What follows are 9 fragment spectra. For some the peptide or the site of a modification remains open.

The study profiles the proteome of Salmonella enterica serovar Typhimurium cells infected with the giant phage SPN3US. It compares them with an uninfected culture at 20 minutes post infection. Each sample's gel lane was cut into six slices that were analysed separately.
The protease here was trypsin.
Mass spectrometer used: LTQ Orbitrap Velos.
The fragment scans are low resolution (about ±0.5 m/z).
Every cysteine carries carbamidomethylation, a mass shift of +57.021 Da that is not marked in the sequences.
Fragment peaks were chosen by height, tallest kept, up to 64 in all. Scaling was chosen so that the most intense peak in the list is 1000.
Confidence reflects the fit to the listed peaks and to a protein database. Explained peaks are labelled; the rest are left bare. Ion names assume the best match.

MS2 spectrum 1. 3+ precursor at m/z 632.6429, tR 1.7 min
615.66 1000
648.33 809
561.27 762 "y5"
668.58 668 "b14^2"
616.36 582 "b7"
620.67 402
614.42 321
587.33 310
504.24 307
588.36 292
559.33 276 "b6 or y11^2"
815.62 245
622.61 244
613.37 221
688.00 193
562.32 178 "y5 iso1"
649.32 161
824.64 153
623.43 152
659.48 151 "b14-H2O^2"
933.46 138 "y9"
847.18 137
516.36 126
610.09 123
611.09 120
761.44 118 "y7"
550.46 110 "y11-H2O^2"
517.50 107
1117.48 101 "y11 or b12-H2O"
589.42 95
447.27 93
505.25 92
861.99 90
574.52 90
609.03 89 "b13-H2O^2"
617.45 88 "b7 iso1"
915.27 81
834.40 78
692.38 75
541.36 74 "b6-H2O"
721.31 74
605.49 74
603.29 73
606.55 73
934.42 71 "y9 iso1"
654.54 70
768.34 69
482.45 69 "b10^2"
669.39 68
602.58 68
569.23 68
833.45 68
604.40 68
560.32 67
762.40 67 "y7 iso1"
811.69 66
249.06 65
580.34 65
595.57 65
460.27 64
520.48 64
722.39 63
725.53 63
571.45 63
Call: SDDAGIGYLAGDVTPAAFR
How sure: 85%

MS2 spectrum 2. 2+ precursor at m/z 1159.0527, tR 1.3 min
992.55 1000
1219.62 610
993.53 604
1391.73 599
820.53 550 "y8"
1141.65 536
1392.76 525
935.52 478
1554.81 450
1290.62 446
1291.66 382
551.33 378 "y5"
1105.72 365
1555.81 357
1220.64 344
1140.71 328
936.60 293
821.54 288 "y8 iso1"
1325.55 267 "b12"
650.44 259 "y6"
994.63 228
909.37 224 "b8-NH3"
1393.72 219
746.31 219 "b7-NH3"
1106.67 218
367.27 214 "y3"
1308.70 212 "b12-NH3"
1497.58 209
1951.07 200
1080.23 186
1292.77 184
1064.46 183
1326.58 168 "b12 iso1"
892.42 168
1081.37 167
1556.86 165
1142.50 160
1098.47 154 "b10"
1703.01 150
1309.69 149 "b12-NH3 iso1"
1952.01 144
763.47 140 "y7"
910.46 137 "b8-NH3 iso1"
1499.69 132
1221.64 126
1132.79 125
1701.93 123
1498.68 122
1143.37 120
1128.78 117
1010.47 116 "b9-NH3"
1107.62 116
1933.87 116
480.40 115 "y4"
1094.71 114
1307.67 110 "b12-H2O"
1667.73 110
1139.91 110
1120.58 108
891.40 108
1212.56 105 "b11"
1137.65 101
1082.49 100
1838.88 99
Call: NDGTNNFYTANLGNGIVAIGYK with an M+1 precursor
How sure: 90%

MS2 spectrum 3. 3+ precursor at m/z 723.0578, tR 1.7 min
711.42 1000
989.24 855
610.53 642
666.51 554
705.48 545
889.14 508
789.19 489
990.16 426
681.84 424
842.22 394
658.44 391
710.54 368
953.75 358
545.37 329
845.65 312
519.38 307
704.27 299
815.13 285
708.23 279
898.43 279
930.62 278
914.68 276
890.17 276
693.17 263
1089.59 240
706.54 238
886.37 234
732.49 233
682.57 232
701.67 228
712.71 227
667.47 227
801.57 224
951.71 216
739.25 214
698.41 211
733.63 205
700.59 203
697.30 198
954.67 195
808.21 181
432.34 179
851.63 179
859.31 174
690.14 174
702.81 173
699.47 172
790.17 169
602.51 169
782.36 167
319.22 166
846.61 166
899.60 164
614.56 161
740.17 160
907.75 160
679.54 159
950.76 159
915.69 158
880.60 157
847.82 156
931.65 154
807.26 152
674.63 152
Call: unassigned

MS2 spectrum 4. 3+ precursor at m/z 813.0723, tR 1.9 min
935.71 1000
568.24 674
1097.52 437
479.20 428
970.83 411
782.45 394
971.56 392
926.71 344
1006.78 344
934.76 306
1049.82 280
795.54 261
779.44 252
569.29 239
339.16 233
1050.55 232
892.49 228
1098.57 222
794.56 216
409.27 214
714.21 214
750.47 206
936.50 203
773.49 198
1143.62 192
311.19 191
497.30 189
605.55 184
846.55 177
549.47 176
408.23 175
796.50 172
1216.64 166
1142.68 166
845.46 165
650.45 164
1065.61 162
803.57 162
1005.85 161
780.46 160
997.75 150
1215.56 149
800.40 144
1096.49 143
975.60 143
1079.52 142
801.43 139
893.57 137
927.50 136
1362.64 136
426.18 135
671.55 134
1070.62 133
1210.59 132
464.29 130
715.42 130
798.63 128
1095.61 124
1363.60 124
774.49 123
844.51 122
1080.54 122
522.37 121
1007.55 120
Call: none found

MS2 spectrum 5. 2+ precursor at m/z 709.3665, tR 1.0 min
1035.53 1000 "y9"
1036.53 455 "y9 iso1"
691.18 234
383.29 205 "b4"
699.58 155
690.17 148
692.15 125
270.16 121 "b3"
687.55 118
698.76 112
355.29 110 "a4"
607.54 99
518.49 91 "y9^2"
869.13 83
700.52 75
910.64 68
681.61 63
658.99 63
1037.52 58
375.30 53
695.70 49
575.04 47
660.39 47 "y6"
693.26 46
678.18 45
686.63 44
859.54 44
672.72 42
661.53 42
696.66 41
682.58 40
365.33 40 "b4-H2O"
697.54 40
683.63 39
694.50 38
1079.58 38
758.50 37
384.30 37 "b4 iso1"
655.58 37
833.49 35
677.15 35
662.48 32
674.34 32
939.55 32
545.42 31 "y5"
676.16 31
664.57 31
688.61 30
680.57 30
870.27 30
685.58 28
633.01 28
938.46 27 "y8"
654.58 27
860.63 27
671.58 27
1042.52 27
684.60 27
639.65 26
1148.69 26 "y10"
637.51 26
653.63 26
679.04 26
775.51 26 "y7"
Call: TPAIPYDDLSVAR
How sure: 95%

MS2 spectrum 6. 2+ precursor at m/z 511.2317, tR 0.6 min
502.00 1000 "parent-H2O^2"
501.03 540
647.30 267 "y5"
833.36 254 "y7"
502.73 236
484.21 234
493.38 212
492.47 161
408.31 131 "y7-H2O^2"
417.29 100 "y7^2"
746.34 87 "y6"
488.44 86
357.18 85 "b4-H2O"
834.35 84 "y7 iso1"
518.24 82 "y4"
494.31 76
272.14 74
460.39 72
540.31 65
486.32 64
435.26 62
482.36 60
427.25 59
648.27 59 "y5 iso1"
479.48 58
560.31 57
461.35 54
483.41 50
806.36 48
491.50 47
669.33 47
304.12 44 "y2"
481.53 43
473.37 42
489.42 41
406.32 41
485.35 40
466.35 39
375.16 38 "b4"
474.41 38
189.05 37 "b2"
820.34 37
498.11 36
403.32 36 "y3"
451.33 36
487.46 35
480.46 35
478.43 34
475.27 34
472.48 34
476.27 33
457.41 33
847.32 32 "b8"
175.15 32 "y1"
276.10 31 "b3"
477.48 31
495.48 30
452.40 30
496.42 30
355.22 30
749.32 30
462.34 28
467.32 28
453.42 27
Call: GMSVEDVER
How sure: 98%

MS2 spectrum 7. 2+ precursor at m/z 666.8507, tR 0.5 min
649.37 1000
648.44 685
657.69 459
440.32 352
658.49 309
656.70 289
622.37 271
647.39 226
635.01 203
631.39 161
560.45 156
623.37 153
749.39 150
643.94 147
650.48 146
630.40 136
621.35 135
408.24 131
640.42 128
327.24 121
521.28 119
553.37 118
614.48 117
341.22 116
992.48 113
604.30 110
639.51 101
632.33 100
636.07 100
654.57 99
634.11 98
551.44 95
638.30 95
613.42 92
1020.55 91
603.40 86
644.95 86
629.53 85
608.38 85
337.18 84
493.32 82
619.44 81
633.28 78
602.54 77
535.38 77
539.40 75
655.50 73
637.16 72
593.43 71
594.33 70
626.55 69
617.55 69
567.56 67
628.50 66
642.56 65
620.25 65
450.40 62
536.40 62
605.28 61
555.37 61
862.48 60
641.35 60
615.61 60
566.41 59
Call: unidentified

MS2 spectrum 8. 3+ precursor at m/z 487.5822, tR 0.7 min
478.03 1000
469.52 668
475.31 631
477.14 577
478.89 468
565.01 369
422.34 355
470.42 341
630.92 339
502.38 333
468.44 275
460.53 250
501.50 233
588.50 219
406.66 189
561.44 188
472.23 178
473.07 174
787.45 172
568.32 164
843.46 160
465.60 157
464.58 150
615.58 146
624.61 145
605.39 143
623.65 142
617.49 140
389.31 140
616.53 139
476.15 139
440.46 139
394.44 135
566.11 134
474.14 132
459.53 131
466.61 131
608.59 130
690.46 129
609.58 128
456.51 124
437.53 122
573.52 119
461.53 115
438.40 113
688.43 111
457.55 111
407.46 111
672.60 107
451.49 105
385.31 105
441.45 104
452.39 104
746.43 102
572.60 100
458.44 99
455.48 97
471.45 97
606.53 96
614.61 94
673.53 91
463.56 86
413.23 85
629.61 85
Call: unknown

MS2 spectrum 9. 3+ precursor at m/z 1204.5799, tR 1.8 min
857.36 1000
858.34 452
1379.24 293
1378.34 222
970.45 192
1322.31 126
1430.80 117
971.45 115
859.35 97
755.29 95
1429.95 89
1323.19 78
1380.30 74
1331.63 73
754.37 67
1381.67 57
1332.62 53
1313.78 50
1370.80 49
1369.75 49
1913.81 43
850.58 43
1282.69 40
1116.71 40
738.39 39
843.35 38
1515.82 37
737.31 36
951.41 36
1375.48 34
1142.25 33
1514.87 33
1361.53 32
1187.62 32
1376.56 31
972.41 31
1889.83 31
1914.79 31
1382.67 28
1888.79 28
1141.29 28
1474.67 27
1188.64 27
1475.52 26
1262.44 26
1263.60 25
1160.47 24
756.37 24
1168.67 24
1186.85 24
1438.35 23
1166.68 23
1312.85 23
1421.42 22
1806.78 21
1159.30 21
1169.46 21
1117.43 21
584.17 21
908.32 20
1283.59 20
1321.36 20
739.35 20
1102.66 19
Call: no peptide assigned